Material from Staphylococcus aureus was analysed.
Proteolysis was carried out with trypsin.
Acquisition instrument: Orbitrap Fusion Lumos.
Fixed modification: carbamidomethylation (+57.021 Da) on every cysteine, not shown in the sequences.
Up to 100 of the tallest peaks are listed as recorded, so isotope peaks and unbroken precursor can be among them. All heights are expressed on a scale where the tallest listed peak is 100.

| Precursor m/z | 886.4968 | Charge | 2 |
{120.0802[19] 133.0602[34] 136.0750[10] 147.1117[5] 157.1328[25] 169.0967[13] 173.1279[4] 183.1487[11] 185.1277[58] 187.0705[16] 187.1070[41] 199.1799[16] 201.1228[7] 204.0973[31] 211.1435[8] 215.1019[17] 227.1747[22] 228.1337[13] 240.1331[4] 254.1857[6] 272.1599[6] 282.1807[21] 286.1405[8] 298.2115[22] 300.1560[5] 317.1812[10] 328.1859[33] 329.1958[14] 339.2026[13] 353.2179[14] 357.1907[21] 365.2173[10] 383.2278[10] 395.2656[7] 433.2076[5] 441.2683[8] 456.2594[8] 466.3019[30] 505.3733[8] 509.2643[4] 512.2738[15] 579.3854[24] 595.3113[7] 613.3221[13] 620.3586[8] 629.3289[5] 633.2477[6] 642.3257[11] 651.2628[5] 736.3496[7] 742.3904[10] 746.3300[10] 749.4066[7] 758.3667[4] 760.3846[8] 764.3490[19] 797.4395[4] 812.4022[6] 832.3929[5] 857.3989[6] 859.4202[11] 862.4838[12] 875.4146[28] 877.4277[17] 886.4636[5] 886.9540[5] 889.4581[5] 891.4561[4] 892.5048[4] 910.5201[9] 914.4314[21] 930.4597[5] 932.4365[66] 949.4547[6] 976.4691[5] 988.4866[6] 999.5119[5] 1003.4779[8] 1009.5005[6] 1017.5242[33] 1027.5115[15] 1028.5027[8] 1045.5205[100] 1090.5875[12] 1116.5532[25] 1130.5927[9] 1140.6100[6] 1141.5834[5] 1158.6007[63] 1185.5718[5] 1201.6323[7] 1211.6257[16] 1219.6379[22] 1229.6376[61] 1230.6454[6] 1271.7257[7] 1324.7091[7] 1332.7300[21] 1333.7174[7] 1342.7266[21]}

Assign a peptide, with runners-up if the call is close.
ALLPAITETFDGIILAN
Match probability: 99%
Alternatives: none close

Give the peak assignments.
| m/z | ion |
|---|---|
| 120.0802 | Imm-F |
| 133.0602 | y1 |
| 157.1328 | a2 |
| 185.1277 | b2 |
| 187.0705 | y2-NH3 |
| 204.0973 | y2 |
| 282.1807 | int. LPA |
| 286.1405 | int. DGI |
| 298.2115 | b3 |
| 300.1560 | y3-NH3 |
| 317.1812 | y3 |
| 383.2278 | int. PAIT |
| 395.2656 | b4 |
| 433.2076 | int. FDGI |
| 466.3019 | b5 |
| 512.2738 | int. PAITE |
| 579.3854 | b6 |
| 613.3221 | int. PAITET |
| 892.5048 | b9-H2O |
| 910.5201 | b9 |
| 1211.6257 | b12-H2O |
| 1229.6376 | b12 |
| 1230.6454 | b12 iso1 |
| 1324.7091 | b13-H2O |
| 1342.7266 | b13 |

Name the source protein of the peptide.
Dihydroorotate dehydrogenase (quinone) (pyrD, A0AAE8PB15), residues 229 to 245 (not unique: other genes encoding it, 4).

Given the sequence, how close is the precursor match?
Compared with the calculated m/z (886.4957), the error amounts to +1.3 ppm.